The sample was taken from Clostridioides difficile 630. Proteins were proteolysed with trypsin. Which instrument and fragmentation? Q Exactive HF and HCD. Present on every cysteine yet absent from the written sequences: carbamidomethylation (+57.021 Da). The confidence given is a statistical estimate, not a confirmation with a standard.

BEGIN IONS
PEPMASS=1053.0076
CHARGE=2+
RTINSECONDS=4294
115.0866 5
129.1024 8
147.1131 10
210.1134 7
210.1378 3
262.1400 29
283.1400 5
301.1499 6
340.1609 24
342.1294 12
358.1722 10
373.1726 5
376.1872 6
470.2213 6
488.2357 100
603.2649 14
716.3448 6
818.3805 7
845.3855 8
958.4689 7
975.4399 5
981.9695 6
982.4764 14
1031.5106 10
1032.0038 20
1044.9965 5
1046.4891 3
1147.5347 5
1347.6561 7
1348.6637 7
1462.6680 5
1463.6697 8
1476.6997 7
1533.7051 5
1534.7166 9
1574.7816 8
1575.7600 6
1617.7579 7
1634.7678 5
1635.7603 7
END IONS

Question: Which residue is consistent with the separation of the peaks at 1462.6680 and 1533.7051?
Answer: The gap comes to 71.0371. The residue that fits is alanine (A), residue mass 71.0371.

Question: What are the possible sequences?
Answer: {"[Carbamyl]-VGTGLTADCTKLEIDPEDK": "85%", "anything else": "15%"}

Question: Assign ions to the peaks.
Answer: a1 115.0866, y1-18 129.1024, y1 147.1131, y2 262.1400, b3-18 283.1400, b3 301.1499, b4-18 340.1609, internal-DPE 342.1294, b4 358.1722, y3-18 373.1726, y4-18 470.2213, y4 488.2357, y5 603.2649, y6 716.3448, y7 845.3855, y8 958.4689, y18^2 981.9695, y18^2+i 982.4764, b11 1147.5347, y11 1347.6561, y11+i 1348.6637, y12 1462.6680, y12+i 1463.6697, y13 1533.7051, y13+i 1534.7166, b15 1617.7579, y14 1634.7678, y14+i 1635.7603

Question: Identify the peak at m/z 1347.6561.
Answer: The annotation at m/z 1347.6561 is y11, which stands for the last 11 residues (CTKLEIDPEDK), charge 1+.